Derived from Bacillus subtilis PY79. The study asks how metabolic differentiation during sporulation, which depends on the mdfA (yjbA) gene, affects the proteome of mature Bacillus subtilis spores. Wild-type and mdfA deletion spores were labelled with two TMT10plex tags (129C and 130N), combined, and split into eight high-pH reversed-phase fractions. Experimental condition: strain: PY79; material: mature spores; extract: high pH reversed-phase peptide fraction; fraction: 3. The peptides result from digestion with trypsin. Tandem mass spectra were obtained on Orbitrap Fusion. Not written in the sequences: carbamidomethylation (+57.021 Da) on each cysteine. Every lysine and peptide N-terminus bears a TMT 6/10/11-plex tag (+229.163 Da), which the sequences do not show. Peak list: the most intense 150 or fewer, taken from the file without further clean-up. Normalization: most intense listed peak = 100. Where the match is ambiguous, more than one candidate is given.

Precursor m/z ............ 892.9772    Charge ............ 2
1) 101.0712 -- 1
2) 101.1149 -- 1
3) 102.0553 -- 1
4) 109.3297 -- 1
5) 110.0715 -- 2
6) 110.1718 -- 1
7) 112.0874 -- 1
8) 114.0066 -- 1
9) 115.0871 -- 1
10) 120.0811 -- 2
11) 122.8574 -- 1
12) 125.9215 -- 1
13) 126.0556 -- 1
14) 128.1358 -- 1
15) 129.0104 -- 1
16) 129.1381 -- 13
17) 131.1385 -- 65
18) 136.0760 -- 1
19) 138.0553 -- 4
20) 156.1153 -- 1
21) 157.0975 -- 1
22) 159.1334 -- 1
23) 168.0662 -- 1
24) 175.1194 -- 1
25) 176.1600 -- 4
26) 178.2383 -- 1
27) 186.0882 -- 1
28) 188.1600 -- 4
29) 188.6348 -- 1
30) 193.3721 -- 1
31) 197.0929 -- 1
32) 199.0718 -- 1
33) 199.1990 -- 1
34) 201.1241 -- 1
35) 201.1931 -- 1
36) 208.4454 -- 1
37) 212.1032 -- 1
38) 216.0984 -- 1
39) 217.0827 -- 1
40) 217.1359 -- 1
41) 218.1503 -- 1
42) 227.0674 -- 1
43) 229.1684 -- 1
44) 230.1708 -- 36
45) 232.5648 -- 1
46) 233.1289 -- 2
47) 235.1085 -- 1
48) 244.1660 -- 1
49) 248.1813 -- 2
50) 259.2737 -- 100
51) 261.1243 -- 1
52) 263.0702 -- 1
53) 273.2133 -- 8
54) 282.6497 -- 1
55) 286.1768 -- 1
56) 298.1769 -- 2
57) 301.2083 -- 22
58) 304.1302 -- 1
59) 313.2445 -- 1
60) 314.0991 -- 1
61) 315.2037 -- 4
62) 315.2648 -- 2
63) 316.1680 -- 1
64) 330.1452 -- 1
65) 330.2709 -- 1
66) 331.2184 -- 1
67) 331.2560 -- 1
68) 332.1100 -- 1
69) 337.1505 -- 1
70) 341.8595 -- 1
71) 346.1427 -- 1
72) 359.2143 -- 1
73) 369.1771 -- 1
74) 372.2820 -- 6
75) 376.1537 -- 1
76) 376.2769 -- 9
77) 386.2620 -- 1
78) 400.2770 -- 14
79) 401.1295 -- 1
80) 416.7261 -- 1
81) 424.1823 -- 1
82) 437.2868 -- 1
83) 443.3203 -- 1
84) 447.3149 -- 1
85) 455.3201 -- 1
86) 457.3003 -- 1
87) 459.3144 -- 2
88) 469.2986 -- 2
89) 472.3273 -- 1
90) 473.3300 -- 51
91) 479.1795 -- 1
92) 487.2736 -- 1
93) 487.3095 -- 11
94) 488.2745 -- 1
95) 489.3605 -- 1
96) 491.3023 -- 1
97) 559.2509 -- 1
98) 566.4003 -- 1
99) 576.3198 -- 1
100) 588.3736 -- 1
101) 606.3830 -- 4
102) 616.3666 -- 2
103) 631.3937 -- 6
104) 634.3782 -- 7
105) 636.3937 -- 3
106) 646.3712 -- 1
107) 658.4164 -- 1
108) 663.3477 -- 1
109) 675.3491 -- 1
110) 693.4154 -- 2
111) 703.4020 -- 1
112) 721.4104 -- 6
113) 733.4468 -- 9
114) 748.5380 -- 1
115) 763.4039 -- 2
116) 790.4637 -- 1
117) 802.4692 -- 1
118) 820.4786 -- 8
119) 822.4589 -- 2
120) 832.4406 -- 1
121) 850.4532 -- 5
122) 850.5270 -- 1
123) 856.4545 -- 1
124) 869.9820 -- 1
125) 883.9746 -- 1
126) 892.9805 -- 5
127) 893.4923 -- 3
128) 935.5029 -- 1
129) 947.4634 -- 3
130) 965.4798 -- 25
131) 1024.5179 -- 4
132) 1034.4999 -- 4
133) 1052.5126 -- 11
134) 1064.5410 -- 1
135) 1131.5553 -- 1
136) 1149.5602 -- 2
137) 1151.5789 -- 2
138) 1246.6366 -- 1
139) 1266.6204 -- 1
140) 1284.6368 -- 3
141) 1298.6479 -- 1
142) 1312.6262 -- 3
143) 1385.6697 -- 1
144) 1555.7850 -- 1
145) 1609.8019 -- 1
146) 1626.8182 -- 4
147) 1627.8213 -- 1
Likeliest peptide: AVSFSEDSPYPK
Estimated probability: 99%
Could also be: -
Bond coverage: 11 of 11
Matched peaks: 131.1385 = tag reporter; 473.3300 = y(2)+; 230.1708 = cleaved tag; 965.4798 = b(7)+; 301.2083 = b(1)+; 400.2770 = b(2)+; 129.1381 = tag reporter; 487.3095 = b(3)+; 1052.5126 = b(8)+; 376.2769 = y(1)+; 733.4468 = y(4)+; 273.2133 = a(1)+; 820.4786 = y(5)+; 634.3782 = b(4)+; 372.2820 = a(2)+; 721.4104 = b(5)+; 850.4532 = b(6)+; 892.9805 = precursor++; 606.3830 = a(4)+; 1034.4999 = b(8)-H2O+; 1024.5179 = a(8)+; 1312.6262 = b(10)+; 947.4634 = b(7)-H2O+; 636.3937 = y(3)+; 1284.6368 = a(10)+; 1151.5789 = y(8)+; 693.4154 = a(5)+; 459.3144 = a(3)+; 616.3666 = b(4)-H2O+; 469.2986 = b(3)-H2O+; 1149.5602 = b(9)+; 120.0811 = Imm-F; 822.4589 = a(6)+; 233.1289 = int PY-CO; 703.4020 = b(5)-H2O+; 332.1100 = int SED; 136.0760 = Imm-Y; 1131.5553 = b(9)-H2O+; 935.5029 = y(6)+; 261.1243 = int PY; 883.9746 = precursor-H2O++; 1064.5410 = y(7)+; 1298.6479 = y(9)+; 235.1085 = int SF; 832.4406 = b(6)-H2O+; 802.4692 = y(5)-H2O+; 217.0827 = int SE; 455.3201 = y(2)-H2O+; 128.1358 = tag reporter; 199.0718 = int SE-H2O; 314.0991 = int SED-H2O; 479.1795 = int FSED; 102.0553 = Imm-E